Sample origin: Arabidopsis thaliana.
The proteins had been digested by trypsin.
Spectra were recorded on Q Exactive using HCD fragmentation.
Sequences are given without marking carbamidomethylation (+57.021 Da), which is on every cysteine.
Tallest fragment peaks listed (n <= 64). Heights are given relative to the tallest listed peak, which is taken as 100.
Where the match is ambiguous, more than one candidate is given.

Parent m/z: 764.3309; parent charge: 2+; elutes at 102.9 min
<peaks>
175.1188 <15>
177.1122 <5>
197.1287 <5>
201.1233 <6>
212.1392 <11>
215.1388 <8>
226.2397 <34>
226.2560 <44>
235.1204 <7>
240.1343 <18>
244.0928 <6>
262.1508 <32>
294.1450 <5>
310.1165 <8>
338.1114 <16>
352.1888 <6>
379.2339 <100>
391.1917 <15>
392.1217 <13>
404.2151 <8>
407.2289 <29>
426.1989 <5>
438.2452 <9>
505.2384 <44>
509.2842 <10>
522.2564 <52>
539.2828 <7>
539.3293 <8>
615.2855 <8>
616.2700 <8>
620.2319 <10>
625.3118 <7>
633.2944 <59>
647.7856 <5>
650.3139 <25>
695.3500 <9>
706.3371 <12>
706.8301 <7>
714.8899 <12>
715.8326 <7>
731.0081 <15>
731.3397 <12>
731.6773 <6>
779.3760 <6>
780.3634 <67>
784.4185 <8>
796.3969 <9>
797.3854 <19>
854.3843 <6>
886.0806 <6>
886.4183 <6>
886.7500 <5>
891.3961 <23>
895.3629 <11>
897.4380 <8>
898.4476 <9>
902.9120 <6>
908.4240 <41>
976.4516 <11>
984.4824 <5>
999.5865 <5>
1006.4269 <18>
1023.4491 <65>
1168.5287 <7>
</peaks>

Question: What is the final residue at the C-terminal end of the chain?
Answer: That is arginine (R).

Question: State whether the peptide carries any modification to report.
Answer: Yes. Modification(s): cyclisation to pyroglutamate on the N-terminus and phosphorylation on S3.

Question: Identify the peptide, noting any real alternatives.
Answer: [Gln->pyro-Glu]-QLS[Phospho]LDQFQNESR, 0.99

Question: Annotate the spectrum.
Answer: y6 at 780.3634 | y8 at 1023.4491 | y5 at 633.2944 | b5-H3PO4 at 522.2564 | y4 at 505.2384 | y7 at 908.4240 | y2 at 262.1508 | b4-H3PO4 at 407.2289 | b6-H3PO4 at 650.3139 | y7-NH3 at 891.3961 | b7-H3PO4 at 797.3854 | y8-NH3 at 1006.4269 | y1 at 175.1188 | y3 at 391.1917 | b3 at 392.1217 | b7 at 895.3629 | b5 at 620.2319 | y5-H2O at 615.2855 | y5-NH3 at 616.2700 | b10-H3PO4 at 1168.5287 | int DQ at 244.0928 | b3-H3PO4 at 294.1450 | a2 at 197.1287